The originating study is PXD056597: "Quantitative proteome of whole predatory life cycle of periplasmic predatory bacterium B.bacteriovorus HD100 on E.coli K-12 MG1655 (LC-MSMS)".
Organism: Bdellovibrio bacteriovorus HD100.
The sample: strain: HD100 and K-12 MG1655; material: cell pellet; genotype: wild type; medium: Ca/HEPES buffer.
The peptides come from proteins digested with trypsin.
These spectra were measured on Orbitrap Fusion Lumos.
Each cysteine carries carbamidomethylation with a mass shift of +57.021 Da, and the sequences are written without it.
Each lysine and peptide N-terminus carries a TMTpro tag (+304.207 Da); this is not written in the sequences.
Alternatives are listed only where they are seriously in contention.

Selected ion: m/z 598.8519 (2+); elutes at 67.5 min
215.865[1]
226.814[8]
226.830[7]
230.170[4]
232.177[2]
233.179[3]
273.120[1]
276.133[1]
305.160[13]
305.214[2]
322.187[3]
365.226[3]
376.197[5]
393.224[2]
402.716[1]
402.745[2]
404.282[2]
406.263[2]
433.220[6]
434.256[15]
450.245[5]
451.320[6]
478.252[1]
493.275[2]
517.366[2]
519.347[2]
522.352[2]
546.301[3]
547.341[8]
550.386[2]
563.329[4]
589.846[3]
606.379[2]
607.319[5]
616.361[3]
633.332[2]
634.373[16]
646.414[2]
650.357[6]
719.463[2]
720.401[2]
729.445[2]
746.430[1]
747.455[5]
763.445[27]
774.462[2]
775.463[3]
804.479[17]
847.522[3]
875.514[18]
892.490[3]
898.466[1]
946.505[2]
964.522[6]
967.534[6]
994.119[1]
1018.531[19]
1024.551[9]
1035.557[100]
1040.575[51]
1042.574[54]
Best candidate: EISIGAFR (near certain)
Modified residues: only the fixed ones
Molecular formula: C48[13C]7H90N12[15N]2O15
Error: +0.6 ppm
Explained intensity: 36%
Source protein: Uncharacterized protein (Bd2223, Q6ML03)
Species: Bdellovibrio bacteriovorus
Observed mass: 1195.689 Da
What each peak is: 276.133 is internal-GAF, 305.160 is y2-NH3+, 305.214 is cleaved tag, 322.187 is y2+, 376.197 is y3-NH3+, 393.224 is y3+, 406.263 is a1+, 433.220 is y4-NH3+, 434.256 is b1+, 450.245 is y4+, 519.347 is a2+, 546.301 is y5-NH3+, 547.341 is b2+, 563.329 is y5+, 589.846 is p-H2O++, 606.379 is a3+, 616.361 is b3-H2O+, 633.332 is y6-NH3+, 634.373 is b3+, 650.357 is y6+, 719.463 is a4+, 729.445 is b4-H2O+, 747.455 is b4+, 763.445 is y7+, 804.479 is b5+, 847.522 is a6+, 875.514 is b6+